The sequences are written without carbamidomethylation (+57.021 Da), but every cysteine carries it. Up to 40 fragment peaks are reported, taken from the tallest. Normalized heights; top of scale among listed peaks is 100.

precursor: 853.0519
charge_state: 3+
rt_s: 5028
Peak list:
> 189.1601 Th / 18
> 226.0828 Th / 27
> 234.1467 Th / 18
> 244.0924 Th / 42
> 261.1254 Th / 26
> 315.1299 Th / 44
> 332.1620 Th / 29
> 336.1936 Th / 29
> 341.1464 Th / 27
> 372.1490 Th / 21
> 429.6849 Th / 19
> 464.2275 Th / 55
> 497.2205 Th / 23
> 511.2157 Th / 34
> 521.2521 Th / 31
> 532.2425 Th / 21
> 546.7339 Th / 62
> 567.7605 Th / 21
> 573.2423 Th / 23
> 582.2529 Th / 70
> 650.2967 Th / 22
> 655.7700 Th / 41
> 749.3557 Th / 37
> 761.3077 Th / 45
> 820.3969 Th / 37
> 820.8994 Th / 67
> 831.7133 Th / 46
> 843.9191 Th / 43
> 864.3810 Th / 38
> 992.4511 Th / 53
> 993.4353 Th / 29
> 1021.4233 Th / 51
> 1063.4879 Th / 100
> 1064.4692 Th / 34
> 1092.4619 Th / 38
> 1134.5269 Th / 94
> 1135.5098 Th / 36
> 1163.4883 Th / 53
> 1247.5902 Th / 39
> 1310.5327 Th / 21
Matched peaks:
| m/z | ion |
|---|---|
| 464.2275 | y3 +R[Deamidated]CK |
| 650.2967 | y5 +AD |
| 749.3557 | y6 +V |
| 864.3810 | y7 +D |
| 992.4511 | y8 +Q |
| 1063.4879 | y9 +A |
| 532.2425 | y9++ |
| 1134.5269 | y10 +A |
| 567.7605 | y10++ |
| 1247.5902 | y11 +L |
| 761.3077 | b7 |
| 429.6849 | b8++ +P |
| 1021.4233 | b9 +Y |
| 511.2157 | b9++ |
| 1092.4619 | b10 +A |
| 546.7339 | b10++ |
| 1163.4883 | b11 +A |
| 582.2529 | b11++ |
| 1310.5327 | b12 +M[Oxidation] |
| 655.7700 | b12++ |
| 372.1490 | b7-H2O++ |
| 573.2423 | b11-H2O++ |
| 993.4353 | a9 |
| 1064.4692 | a10 |
| 1135.5098 | a11 |
| 831.7133 | parent-CH4SO+++ |
| 244.0924 | internal QD |
| 261.1254 | internal PY |
| 315.1299 | internal AQD |
| 332.1620 | internal PYA |
Sequence: ADRDESSPYAAM[Oxidation]LAAQDVADR[Deamidated]CK
How sure: strong, 90%
Precursor error: +4.6 ppm | Share of listed intensity explained: 80% | Backbone bonds with an ion: 13 of 22 | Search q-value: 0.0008 | Protein match: Small ribosomal subunit protein uS11 (rps-14, P48150) | Order not fixed by the main ion series: A1-S7, A19-D20, R21-K23

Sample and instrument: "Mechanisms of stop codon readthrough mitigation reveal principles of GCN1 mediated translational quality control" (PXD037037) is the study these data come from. Species listed for the study: Caenorhabditis elegans and Homo sapiens. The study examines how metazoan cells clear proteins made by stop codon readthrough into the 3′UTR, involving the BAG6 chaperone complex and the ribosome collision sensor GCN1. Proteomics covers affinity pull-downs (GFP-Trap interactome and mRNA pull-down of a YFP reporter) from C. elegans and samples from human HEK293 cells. Peptides were generated by digestion with trypsin. Fragmentation: HCD; instrument: Q Exactive HF.